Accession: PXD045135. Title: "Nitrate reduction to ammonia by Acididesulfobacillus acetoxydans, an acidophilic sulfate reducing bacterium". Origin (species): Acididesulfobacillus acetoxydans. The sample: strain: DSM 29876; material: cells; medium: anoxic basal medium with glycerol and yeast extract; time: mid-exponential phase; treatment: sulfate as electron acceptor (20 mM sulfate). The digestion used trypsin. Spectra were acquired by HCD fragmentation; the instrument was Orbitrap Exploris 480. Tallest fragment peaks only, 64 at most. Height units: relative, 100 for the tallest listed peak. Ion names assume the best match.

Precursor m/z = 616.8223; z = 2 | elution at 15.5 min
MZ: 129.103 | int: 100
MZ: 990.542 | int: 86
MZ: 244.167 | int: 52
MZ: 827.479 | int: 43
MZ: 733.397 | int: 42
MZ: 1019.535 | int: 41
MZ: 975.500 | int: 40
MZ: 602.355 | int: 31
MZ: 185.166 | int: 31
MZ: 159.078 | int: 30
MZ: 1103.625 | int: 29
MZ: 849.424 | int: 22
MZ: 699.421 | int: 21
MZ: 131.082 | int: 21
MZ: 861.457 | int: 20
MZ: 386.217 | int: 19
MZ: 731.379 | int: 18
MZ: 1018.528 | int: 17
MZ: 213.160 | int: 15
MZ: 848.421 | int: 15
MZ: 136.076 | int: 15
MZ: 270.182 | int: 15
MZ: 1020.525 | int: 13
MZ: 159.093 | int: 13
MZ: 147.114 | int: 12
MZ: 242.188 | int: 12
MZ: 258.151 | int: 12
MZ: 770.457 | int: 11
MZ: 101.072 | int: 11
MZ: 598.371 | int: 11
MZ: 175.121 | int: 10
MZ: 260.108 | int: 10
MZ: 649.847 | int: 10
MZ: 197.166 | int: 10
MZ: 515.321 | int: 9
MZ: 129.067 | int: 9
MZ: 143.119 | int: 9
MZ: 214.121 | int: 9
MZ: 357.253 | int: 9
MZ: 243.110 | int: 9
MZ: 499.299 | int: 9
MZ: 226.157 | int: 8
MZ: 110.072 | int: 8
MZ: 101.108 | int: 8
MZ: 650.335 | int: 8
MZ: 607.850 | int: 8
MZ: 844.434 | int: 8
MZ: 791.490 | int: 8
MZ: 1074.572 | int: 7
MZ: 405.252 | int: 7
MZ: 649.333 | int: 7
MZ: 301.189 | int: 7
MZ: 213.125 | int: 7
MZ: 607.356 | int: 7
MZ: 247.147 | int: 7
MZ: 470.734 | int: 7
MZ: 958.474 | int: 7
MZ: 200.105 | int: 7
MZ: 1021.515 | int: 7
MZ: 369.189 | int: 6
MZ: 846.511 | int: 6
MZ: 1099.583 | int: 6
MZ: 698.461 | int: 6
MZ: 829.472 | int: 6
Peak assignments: 147.114 y(1) +K; 244.167 y(2) +P; 357.253 y(3) +L; 515.321 y(5) +GT; 602.355 y(6) +S; 733.397 y(7) +M; 861.457 y(8) +Q; 975.500 y(9) +N; 1074.572 y(10) +V; 159.078 b(2) +SA; 129.103 y(1)-H2O; 226.157 y(2)-H2O; 844.434 y(8)-NH3; 958.474 y(9)-NH3; 131.082 a(2); 101.072 imm. Q; 101.108 imm. K
Suggested sequence: SAVNQMSGTLPK
Probability: 99%
Monoisotopic mass: 1231.6231 Da
Precursor mass error: +5.7 ppm
Bonds covered: 9 of 11
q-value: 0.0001
Organism: Acididesulfobacillus acetoxydans
Precursor neutral mass: 1231.630 Da
Apparently also in the isolation window: KLYGATVIPNR (2+), giving 175.121 y(1); 242.188 b(2); 386.217 y(3); 405.252 b(3); 499.299 y(4); 598.371 y(5); 699.421 y(6); 770.457 y(7); 827.479 y(8); 846.511 b(8); 990.542 y(9); 1103.625 y(10)